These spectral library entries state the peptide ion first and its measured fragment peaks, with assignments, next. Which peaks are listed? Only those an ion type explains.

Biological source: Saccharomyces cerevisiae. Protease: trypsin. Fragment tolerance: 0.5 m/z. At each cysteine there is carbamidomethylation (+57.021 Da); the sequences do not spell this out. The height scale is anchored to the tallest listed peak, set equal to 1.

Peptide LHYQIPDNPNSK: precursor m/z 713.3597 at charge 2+
217.16 (0.09) <y2-NH3>, 233.21 (0.12) <b2-H2O>, 234.16 (0.21) <y2>, 251.19 (0.25) <b2>, 396.25 (0.09) <b3-H2O>
414.25 (0.31) <b3>, 415.26 (0.07) <b3 M+1>, 428.26 (0.12) <y4-NH3>, 445.28 (0.12) <y4>, 506.76 (0.10) <y9²⁺>
514.32 (0.17) <a4>, 542.31 (0.27) <b4>, 543.30 (0.09) <b4 M+1>, 559.32 (0.26) <y5>, 655.39 (0.81) <b5>
656.40 (0.30) <b5 M+1>, 656.86 (0.28) <y11²⁺>, 753.38 (0.07) <y7-H2O>, 771.40 (1.00) <y7>, 884.48 (0.15) <y8>
1012.57 (0.07) <y9>, 1175.63 (0.12) <y10>, 1176.62 (0.11) <y10 M+1>
How sure: almost certain, 99%

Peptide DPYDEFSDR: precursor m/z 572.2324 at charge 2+
185.13 (0.08) <a2>, 272.15 (0.04) <y2-H2O>, 360.19 (0.04) <y3-NH3>, 376.19 (0.09) <b3>, 377.22 (0.19) <y3>
473.21 (0.10) <b4-H2O>, 491.22 (0.22) <b4>, 492.22 (0.06) <b4 M+1>, 505.76 (0.10) <y8-H2O²⁺>, 507.22 (0.05) <y4-NH3>
514.76 (0.89) <y8²⁺>, 524.29 (0.43) <y4>, 525.29 (0.11) <y4 M+1>, 563.27 (0.18) <precursor-H2O²⁺>, 620.26 (0.07) <b5>
635.31 (0.19) <y5-H2O>, 653.32 (0.53) <y5>, 654.24 (0.03) <y5 M+1>, 750.35 (0.04) <y6-H2O>, 768.36 (1.00) <y6>
769.35 (0.65) <y6 M+1>, 931.42 (0.36) <y7>, 932.42 (0.16) <y7 M+1>
How sure: almost certain, 99%

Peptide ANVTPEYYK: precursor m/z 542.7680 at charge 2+
257.20 (0.05) <a3>, 341.22 (0.09) <y5-H2O²⁺>, 368.24 (0.06) <b4-H2O>, 369.22 (0.18) <b4-NH3>, 370.21 (0.06) <b4-NH3 M+1>
386.24 (0.08) <b4>, 473.28 (0.05) <y3>, 602.32 (0.03) <y4>, 699.37 (1.00) <y5>, 700.38 (0.36) <y5 M+1>
800.42 (0.12) <y6>, 881.42 (0.05) <y7-H2O>, 882.43 (0.09) <y7-NH3>, 899.50 (0.19) <y7>, 1013.54 (0.05) <y8>
How sure: almost certain, 99%